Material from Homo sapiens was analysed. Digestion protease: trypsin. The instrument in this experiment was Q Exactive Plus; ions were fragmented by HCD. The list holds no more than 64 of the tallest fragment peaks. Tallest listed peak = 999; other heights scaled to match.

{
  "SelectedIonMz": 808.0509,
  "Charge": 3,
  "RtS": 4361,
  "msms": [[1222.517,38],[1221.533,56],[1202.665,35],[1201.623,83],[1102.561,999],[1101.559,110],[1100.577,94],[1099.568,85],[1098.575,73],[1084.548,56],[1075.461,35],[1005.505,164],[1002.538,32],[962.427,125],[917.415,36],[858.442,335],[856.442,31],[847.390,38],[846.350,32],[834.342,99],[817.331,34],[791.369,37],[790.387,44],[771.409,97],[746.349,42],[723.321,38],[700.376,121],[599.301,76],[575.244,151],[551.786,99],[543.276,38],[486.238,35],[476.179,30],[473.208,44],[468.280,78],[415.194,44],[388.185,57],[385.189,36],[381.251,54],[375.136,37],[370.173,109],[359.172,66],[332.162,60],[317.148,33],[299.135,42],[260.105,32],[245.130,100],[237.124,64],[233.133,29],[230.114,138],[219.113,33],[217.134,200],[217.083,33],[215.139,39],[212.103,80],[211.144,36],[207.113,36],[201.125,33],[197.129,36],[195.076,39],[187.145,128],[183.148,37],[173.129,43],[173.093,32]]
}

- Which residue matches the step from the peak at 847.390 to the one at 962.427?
  Taking the difference yields 115.037, in agreement with aspartate (D), residue mass 115.027.

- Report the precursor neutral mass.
  The calculation (m/z − 1.00728) × 3 returns 2421.131 Da.

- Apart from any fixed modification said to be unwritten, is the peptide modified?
  Yes: a heavy SILAC label on R22.

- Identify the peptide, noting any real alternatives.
  TQSAPNFTDMQVPFSATMSPVR[Label:13C(6)15N(4)] (almost certain)

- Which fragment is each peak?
  1102.561 (y10); 858.442 (y8); 217.134 (int PF-CO); 1005.505 (y9); 575.244 (int PNFTD); 230.114 (b2); 962.427 (b9); 700.376 (y6); 370.173 (b4-H2O); 245.130 (int PF); 551.786 (y10++); 771.409 (y7); 1201.623 (y11); 212.103 (b2-H2O); 468.280 (y4); 359.172 (int PNF); 332.162 (int PFS); 388.185 (b4); 1084.548 (y10-H2O); 1221.533 (b11); 381.251 (y3); 299.135 (b3-H2O); 746.349 (b7); 847.390 (b8); 543.276 (y10-NH3++); 375.136 (int DMQ); 197.129 (int VP); 1075.461 (b10-H2O); 317.148 (b3); 217.083 (int TD); 173.093 (int AT); 260.105 (int MQ)

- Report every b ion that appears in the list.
  b2, b3, b4, b7, b8, b9 and b11.

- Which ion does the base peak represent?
  The peak at m/z 1102.561 comes from y10, that is, the last 10 residues (PFSATMSPVR), charge 1+.